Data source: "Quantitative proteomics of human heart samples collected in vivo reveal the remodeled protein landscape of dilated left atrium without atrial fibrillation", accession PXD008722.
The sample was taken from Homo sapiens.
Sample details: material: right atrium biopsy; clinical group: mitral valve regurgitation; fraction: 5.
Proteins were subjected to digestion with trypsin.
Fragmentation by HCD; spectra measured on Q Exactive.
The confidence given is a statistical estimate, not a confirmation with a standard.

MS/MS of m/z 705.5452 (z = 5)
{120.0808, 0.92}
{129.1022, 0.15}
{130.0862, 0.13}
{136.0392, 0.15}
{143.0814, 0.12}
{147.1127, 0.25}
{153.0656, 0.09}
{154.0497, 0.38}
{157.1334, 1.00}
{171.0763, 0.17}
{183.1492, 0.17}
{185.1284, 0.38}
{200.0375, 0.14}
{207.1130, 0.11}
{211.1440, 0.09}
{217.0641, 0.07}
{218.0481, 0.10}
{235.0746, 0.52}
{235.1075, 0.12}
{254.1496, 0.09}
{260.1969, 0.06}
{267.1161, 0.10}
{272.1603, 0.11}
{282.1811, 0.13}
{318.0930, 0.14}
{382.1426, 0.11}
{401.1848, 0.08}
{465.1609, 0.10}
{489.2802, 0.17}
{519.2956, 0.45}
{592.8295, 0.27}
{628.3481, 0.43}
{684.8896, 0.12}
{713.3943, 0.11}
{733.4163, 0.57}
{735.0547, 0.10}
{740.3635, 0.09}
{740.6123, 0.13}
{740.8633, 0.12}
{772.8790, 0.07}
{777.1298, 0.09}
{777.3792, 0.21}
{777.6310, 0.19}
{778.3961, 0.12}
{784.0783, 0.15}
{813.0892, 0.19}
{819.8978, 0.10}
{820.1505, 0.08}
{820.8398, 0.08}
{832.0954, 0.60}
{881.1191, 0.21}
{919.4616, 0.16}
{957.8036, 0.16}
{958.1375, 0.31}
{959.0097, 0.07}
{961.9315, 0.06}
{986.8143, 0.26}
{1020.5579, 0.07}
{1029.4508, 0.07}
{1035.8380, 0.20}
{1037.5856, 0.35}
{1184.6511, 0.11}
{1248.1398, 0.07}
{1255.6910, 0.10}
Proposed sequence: ALSM[+15.9949]FSDDFGSFMRPHSEPLAFPARPGGAGNIK
Certainty: 75%
Also possible: ALSMFSDDFGSFM[+15.9949]RPHSEPLAFPARPGGAGNIK (25%)
Protein match: Heat shock protein beta-7 (HSPB7, Q9UBY9); Location: 44-76; Species: Homo sapiens; Observed mass: 3522.690 Da
Labelled peaks (first sequence): 147.1127 (y1); 260.1969 (y2); 713.3943 (y8); 1037.5856 (y11); 519.2956 (y11 2+); 1184.6511 (y12); 592.8295 (y12 2+); 1255.6910 (y13); 628.3481 (y13 2+); 684.8896 (y14 2+); 733.4163 (y15 2+); 489.2802 (y15 3+); 735.0547 (y21 3+); 784.0783 (y22 3+); 813.0892 (y23 3+); 832.0954 (y24 3+); 881.1191 (y25 3+); 919.4616 (y26 3+); 957.8036 (y27 3+); 986.8143 (y28 3+); 1035.8380 (y29 3+); 185.1284 (b2); 272.1603 (b3); 129.1022 (y1-H2O); 130.0862 (y1-NH3); 1020.5579 (y11-NH3); 254.1496 (b3-H2O); 401.1848 (b4-H2O); 157.1334 (a2); 183.1492 (internal PL-CO); 207.1130 (internal FS-CO); 211.1440 (internal PL); 217.0641 (internal SM[+15.9949]-H2O); 235.0746 (internal SM[+15.9949]); 235.1075 (internal FS); 282.1811 (internal PLA); 318.0930 (internal SDD); 382.1426 (internal SM[+15.9949]F); 465.1609 (internal FSDD); 120.0808 (imm(F)); 958.1375 (y27 3+ isotope)